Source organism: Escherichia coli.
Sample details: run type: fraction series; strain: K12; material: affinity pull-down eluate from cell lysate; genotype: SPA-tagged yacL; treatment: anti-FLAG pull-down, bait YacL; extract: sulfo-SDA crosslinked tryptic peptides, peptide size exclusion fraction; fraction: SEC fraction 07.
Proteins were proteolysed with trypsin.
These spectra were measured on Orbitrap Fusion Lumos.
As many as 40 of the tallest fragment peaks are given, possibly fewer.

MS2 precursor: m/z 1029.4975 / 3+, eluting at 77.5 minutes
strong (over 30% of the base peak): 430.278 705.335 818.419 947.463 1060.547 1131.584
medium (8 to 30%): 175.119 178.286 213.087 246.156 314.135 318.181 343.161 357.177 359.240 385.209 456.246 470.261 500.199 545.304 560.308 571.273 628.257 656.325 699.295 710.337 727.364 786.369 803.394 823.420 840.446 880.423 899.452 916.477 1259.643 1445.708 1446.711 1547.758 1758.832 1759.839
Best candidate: LGVDIDNLLC(cam)SQPDTGEQALEIC(cam)DALAR
Chance of being right: 0.99
PTMs: carbamidomethylation on C10 and carbamidomethylation on C23
Theoretical neutral mass: 3085.4696 Da
Mass error: +0.3 ppm
Share of listed intensity explained: 80%
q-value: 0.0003
Protein's organism: Escherichia coli
Order not shown by the fragments: L1-D4, I5-N7, L9-Q12, P13-T15, G16-E17
Labelled peaks: 175.119 [y_1], 213.087 [internal PD], 246.156 [y_2], 314.135 [internal PDT], 343.161 [internal IDN], 359.240 [y_3], 385.209 [b_4], 430.278 [y_4], 456.246 [internal IDNL], 500.199 [internal PDTGE], 545.304 [y_5], 628.257 [internal PDTGEQ], 705.335 [y_6], 710.337 [b_7-NH3], 727.364 [b_7], 818.419 [y_7], 823.420 [b_8-NH3], 840.446 [b_8], 947.463 [y_8], 1060.547 [y_9], 1131.584 [y_10], 1259.643 [y_11], 1445.708 [y_13], 1446.711 [y_13 M+1], 1758.832 [y_16], 1759.839 [y_16 M+1]